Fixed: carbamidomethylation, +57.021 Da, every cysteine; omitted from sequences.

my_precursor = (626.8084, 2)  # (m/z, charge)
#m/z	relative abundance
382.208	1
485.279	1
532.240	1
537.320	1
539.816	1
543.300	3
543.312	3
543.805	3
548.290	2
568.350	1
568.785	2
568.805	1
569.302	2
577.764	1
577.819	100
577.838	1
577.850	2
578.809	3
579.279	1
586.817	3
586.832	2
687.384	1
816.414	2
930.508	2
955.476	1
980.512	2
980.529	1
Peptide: S[Phospho]RIEQGIVDR, highly likely, 90%
PTMs: phosphorylation on S1; Elemental formula: C48H86N17O20P; Calculated mass: 1251.5973 Da; Mass error: +4.0 ppm; Matched intensity: 76%; Bonds covered: 3 of 9; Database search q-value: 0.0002; Neutral mass: 1251.602 Da
Annotation:
- precursor-98^2, 577.819
- y9^2, 543.312
- y7, 816.414
- b9-98, 980.512
- y6, 687.384
- y4-17, 485.279

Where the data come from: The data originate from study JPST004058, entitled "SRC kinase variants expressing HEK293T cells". Taxonomy: Homo sapiens. Lysate digested with EasyPep Mini kit; phosphopeptides enriched with High-Select TiO2 kit; LC-MS/MS. Recorded for this sample: strain: HEK293T; material: cell lysate; extract: TiO2 phosphopeptide enrichment. Protein digestion was performed with trypsin.